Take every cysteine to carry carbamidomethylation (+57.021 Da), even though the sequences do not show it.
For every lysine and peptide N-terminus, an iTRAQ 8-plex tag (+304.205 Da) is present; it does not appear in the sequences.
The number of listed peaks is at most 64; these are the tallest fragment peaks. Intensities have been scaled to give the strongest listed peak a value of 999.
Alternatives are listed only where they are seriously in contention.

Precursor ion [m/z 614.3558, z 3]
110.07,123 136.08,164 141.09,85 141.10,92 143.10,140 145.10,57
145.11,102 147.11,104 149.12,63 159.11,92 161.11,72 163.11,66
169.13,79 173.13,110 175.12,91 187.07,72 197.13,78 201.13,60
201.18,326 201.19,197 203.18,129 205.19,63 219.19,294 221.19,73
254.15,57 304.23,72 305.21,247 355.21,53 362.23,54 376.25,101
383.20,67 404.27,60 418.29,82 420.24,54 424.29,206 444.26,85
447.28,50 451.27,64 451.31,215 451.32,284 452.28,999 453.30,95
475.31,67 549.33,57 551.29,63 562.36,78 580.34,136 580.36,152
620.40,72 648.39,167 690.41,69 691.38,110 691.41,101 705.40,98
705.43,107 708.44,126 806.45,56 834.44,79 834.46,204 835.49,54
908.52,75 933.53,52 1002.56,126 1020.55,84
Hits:
1. FPVGEVSLQEK (confidence 0.99)
PTMs: only the fixed ones | Formula: C70[13C]14H137N19[15N]2O24 | Precursor mass error: -5.4 ppm | Explained intensity: 41% | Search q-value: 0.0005 | Neutral mass: 1840.046 Da | Order taken from the database: L8-Q9
Labelled peaks: internal-PVG (254.15); intact tag (305.21); a1 (424.29); y1 (451.32); b1 (452.28); b2 (549.33); y2-H2O (562.36); y2 (580.36); a3 (620.40); b3 (648.39); y3-H2O (690.41); y3-NH3 (691.38); b4 (705.43); b5 (834.46); y5 (908.52); b6 (933.53); b7-H2O (1002.56); b7 (1020.55)

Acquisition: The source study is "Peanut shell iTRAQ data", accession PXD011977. Organism(s): Arachis hypogaea. Sample conditions: run type: fraction series; material: shell; extract: high-pH reversed-phase peptide fraction; itraq channels: mixed treatment conditions. The sample was digested using trypsin. The measurements were made on TripleTOF 5600.